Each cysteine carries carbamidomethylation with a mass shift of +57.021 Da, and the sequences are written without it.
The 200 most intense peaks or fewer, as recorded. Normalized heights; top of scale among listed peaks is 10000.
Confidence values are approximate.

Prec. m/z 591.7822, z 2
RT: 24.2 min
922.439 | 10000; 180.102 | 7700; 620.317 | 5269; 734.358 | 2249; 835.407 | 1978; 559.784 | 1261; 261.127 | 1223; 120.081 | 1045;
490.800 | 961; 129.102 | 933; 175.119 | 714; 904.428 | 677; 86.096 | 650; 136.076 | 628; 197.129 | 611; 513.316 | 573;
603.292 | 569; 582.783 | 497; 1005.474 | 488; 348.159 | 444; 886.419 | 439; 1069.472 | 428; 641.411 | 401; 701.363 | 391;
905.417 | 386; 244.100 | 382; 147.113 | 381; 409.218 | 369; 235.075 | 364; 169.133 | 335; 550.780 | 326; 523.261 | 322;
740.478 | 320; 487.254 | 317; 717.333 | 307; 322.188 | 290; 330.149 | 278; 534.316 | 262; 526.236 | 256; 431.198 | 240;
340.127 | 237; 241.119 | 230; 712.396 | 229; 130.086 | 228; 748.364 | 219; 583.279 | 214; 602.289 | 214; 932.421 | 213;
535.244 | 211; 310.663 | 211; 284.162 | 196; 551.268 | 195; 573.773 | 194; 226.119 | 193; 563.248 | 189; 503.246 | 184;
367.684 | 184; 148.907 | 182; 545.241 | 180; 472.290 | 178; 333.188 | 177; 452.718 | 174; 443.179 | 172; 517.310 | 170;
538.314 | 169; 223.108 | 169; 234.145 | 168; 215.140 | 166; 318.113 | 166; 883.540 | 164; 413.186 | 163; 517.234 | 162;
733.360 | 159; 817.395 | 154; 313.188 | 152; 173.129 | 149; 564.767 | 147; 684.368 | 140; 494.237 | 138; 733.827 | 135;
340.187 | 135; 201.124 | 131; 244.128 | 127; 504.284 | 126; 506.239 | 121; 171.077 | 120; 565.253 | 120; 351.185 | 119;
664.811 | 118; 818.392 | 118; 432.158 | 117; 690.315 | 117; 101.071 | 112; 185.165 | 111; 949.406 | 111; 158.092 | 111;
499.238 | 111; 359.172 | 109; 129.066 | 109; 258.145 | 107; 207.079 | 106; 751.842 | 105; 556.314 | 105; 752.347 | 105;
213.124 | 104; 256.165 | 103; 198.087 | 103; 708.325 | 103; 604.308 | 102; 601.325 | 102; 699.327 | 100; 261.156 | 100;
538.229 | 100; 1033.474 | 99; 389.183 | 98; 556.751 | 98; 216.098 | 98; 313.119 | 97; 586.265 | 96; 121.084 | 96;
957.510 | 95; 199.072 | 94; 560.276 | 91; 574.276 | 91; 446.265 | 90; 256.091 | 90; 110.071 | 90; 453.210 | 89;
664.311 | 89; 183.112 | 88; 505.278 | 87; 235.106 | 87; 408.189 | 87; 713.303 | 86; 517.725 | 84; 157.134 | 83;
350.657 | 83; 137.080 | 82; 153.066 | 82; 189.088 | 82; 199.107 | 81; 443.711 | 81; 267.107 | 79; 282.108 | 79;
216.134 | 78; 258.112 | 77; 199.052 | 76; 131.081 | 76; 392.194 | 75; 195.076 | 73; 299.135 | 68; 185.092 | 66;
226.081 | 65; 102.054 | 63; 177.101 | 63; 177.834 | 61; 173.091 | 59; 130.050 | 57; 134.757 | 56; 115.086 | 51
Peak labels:
| m/z | ion |
|---|---|
| 175.119 | y1 +R |
| 322.188 | y2 +F |
| 409.218 | y3 +S |
| 523.261 | y4 +N |
| 620.317 | y5 +P |
| 310.663 | y5 2+ |
| 734.358 | y6 +N |
| 367.684 | y6 2+ |
| 835.407 | y7 +T |
| 922.439 | y8 +S |
| 1069.472 | y9 +M(+15.99) |
| 535.244 | y9 2+ |
| 261.127 | b2 +LM(+15.99) |
| 348.159 | b3 +S |
| 563.248 | b5 +TN |
| 158.092 | y1-NH3 |
| 392.194 | y3-NH3 |
| 506.239 | y4-NH3 |
| 603.292 | y5-NH3 |
| 717.333 | y6-NH3 |
| 359.172 | y6-NH3 2+ |
| 817.395 | y7-H2O |
| 904.428 | y8-H2O |
| 905.417 | y8-NH3 |
| 452.718 | y8-H2O 2+ |
| 453.210 | y8-NH3 2+ |
| 1005.474 | y9-CH4SO |
| 503.246 | y9-CH4SO 2+ |
| 526.236 | y9-H2O 2+ |
| 197.129 | b2-CH4SO |
| 284.162 | b3-CH4SO |
| 330.149 | b3-H2O |
| 431.198 | b4-H2O |
| 545.241 | b5-H2O |
| 559.784 | precursor-CH4SO 2+ |
| 582.783 | precursor-H2O 2+ |
| 171.077 | int. ST-H2O |
| 189.088 | int. ST |
| 198.087 | int. TN-H2O |
| 207.079 | int. M(+15.99)S-CO |
| 216.098 | int. TN |
| 235.075 | int. M(+15.99)S |
| 235.106 | int. SF |
| 299.135 | int. PNS |
| 86.096 | L/I immonium |
| 120.081 | F immonium |
| 121.084 | F immonium iso1 |
| 818.392 | y7-H2O iso1 |
First choice: LM(+15.99)STNPNSFR
Probability: 0.99
Close rivals: nothing close
Chemical formula: C49H79N15O17S | Mass error: -0.1 ppm | Explained intensity: 57% | Cleavages seen: 9 of 9 | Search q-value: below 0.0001 | Observed mass: 1181.550 Da

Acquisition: The sample is from Lathyrus oleraceus. Enzyme used for proteolysis: trypsin. Spectra were acquired on Orbitrap Eclipse.